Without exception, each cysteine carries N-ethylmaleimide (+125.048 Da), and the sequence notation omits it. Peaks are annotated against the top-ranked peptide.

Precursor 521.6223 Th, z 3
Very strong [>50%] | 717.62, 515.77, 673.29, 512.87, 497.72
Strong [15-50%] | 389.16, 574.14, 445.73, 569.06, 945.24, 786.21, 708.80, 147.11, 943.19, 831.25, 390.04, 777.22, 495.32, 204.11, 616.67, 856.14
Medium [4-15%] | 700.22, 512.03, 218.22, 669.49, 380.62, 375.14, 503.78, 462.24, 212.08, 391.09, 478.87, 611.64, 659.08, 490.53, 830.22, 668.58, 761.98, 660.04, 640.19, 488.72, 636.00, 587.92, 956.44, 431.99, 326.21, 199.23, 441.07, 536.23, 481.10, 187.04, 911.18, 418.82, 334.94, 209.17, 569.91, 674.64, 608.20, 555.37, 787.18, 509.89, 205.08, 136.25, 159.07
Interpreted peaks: y1 at 147.11, y2 at 218.22, y6 at 574.14, y8 at 786.21, y9^2 at 462.24, y10^2 at 497.72, y11^2 at 555.37, y12^2 at 611.64, y13^2 at 669.49, y14^2 at 717.62, b5 at 569.06, b6 at 640.19, b7 at 777.22, b7^2 at 389.16, b8^2 at 445.73, b9^2 at 495.32, b12^2 at 616.67, y7 or b13^2 at 673.29, b14^2 or y14-H2O^2 at 708.80, precursor-H2O^3 at 515.77, b5 iso1 at 569.91, y8 iso1 at 787.18
Match: KPDLDAHLVGEGIAK
Posterior probability: 0.99
Other possibilities: none in contention
Modifications: none
Elemental formula: C69H115N19O22
Error: -0.9 ppm
Precursor neutral mass: 1561.845 Da
Residues whose order the peaks leave open: G10-G12

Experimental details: Enzymatic digestion was performed using trypsin. Precursors were fragmented using HCD; instrument: Orbitrap Fusion Lumos. Fragments were measured at unit resolution, so match them within 0.5 m/z.